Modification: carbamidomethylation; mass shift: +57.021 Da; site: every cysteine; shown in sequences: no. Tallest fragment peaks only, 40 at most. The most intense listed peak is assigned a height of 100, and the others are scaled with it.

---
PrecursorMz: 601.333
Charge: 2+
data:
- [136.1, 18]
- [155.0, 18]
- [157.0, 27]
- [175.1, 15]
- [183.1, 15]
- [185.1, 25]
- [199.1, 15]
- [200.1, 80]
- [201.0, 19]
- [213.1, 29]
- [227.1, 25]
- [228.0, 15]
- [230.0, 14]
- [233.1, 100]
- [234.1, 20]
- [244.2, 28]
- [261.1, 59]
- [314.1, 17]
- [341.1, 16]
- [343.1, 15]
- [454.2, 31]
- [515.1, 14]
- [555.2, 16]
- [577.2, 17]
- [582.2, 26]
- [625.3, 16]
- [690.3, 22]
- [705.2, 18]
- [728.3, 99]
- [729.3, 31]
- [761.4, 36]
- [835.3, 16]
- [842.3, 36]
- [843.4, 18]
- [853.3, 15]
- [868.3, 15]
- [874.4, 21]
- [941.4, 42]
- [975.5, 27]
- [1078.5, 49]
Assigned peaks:
mz,ion
136.1,imm(Y)
157.0,y1-H2O
175.1,y1
199.1,a2
227.1,b2
343.1,y3
577.2,y5
625.3,b6
690.3,y6
761.4,y7
874.4,y8
975.5,y9
Match: PETLALAYPAR
Certainty: good
Other candidates: none found
Chemical formula: C55H88N14O16
Calculated monoisotopic mass: 1200.6503 Da
Matched intensity: 22%
Organism: Trichodesmium erythraeum
Measured neutral mass: 1200.651 Da
Termini: one end was not made by the enzyme
Residues whose order the peaks leave open: P1-E2, A7-Y8, P9-A10

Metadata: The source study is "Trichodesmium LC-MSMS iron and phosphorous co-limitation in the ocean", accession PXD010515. organism=Trichodesmium erythraeum IMS101. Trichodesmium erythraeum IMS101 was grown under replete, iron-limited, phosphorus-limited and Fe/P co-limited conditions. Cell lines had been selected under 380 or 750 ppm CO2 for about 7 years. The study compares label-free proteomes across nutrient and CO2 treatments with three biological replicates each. Recorded for this sample: strain: IMS101. Proteolysis was carried out with trypsin. Instrument = Orbitrap Fusion. Expect fragment mass errors of up to 0.5 m/z.